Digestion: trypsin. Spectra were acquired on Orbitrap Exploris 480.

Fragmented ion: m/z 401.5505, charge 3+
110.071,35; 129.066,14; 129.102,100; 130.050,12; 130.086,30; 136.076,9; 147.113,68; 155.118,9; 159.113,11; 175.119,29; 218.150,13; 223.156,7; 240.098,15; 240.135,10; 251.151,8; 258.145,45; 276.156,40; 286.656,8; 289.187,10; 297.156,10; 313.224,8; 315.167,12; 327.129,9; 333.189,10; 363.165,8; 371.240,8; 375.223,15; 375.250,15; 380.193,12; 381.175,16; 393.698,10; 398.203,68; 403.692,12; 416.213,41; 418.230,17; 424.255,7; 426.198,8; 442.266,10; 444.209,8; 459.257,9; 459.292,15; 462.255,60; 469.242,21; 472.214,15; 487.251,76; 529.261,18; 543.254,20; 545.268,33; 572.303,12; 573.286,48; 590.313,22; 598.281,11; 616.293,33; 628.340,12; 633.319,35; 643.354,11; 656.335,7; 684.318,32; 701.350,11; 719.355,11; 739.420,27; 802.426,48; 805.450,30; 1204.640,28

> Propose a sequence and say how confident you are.
KLAEQSQEAAK
Conf.: 99%
Lower-ranked matches: none close

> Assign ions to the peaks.
129.102 y1-H2O; 147.113 y1; 633.319 y6; 616.293 y6-NH3; 130.086 y1-NH3; 529.261 y5-NH3; 418.230 y4; 218.150 y2; 442.266 b4; 289.187 y3; 313.224 b3; 424.255 b4-H2O

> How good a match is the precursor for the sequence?
By calculation the m/z is 401.5507, which means an error of -0.5 ppm.